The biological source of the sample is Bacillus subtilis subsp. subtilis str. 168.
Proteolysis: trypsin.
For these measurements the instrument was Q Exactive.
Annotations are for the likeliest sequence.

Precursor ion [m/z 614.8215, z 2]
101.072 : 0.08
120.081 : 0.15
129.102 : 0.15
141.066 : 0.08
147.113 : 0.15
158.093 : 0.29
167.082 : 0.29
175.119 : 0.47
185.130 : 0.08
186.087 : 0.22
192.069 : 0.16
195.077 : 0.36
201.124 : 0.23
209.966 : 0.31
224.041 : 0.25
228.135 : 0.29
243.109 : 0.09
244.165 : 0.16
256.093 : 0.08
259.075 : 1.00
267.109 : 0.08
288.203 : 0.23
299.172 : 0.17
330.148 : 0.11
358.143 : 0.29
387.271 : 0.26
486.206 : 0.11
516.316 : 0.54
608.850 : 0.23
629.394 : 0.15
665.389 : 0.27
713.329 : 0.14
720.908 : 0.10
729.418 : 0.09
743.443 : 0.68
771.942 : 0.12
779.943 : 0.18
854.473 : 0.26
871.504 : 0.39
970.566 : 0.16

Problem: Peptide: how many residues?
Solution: Its length is 10 residues.

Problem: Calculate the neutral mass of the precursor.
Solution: The expression (m/z − 1.00728) × 2 evaluates to 1227.628 Da.

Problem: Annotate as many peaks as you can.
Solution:
| m/z | ion |
|---|---|
| 175.119 | y1 |
| 288.203 | y2 |
| 387.271 | y3 |
| 516.316 | y4 |
| 629.394 | y5 |
| 743.443 | y6 |
| 871.504 | y7 |
| 970.566 | y8 |
| 259.075 | b2 |
| 358.143 | b3 |
| 486.206 | b4 |
| 713.329 | b6 |
| 158.093 | y1-NH3 |
| 854.473 | y7-NH3 |
| 195.077 | b2-CH4SO |
| 330.148 | a3 |
| 228.135 | int(VQ) |
| 243.109 | int(QN) |
| 101.072 | imm(Q) |

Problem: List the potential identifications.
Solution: [Gln->pyro-Glu]-QM[Oxidation]VQNIEVIR (confident, 99%)